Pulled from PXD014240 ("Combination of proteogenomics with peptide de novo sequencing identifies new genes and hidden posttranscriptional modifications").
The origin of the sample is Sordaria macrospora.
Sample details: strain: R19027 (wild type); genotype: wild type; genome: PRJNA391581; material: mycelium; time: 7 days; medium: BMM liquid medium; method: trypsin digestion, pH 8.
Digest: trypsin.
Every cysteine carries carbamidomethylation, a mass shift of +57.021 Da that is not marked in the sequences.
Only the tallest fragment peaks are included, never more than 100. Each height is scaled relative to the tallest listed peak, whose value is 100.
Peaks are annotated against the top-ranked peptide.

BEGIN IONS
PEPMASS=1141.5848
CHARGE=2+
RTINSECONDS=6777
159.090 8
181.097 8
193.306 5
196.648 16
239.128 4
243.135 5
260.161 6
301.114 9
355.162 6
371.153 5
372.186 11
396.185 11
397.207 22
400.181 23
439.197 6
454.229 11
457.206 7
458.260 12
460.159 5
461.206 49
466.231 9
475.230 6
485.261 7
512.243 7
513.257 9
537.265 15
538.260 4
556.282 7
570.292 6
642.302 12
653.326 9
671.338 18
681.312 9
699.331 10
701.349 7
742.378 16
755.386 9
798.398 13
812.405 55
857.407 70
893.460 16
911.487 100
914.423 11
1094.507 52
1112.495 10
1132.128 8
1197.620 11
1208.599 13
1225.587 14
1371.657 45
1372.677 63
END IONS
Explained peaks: 260.161 -> y2, 458.260 -> y4, 701.349 -> y7, 301.114 -> b4, 400.181 -> b5, 513.257 -> b6, 642.302 -> b7, 755.386 -> b8, 812.405 -> b9, 911.487 -> b10, 1371.657 -> b14, 243.135 -> y2-NH3, 893.460 -> b10-H2O, 372.186 -> a5, 371.153 -> internal DGPT, 397.207 -> internal DPIA, 454.229 -> internal PIADG, 671.338 -> internal PFTDPI
Candidate: GGADVIELGVPFTDPIADGPTIQ 99%
Elemental formula: C102H160N24O35; Theoretical neutral mass: 2281.1478 Da; Mass error: +3.2 ppm; Bonds covered: 11 of 22; Protein match: Tryptophan synthase (SMACR_08139, A0A8S8ZDN7); Position in protein: 43-65; Protein's organism: Sordaria macrospora; Termini: one end was not made by the enzyme